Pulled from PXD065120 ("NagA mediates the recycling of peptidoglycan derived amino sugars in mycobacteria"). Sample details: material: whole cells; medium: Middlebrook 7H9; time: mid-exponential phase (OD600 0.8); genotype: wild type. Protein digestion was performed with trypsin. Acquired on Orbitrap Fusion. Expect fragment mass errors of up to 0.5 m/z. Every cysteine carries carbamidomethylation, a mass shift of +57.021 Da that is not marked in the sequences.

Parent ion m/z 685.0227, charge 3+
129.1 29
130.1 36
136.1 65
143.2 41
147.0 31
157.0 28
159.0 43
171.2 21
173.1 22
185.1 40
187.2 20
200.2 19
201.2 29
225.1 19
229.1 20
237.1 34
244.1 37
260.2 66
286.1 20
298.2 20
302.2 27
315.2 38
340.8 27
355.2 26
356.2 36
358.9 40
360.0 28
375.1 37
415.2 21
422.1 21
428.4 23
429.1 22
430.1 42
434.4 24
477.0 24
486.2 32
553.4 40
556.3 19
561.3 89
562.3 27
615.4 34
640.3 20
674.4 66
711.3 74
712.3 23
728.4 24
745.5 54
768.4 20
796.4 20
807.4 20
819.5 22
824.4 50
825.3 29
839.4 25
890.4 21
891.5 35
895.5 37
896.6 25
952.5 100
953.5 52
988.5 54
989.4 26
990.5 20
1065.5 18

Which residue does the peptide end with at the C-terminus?
Lysine, i.e. K.

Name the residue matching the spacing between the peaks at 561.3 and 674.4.
The two peaks differ by 113.1; this matches leucine or isoleucine (L/I), residue mass 113.1.

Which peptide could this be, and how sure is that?
GGGIHMSALAGIDQALWDLK (almost certain, 99%)

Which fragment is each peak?
y1 147.0; y2 260.2; y3 375.1; y4 561.3; y5 674.4; y6 745.5; y8 988.5; y11++ 615.4; b5 422.1; b6 553.4; b7 640.3; b8 711.3; b8++ 356.2; b9 824.4; b10 895.5; b11 952.5; b11++ 477.0; b12 1065.5; y1-H2O 129.1; y6-NH3 728.4; a9 796.4; y15-H2O++ or b9-NH3 807.4; Imm-W 159.0; y4 isotope 562.3; b8 isotope 712.3; b9 isotope 825.3; b10 isotope 896.6; b11 isotope 953.5; y8 isotope 989.4

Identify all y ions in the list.
y1, y2, y3, y4, y5, y6, y8 and y11.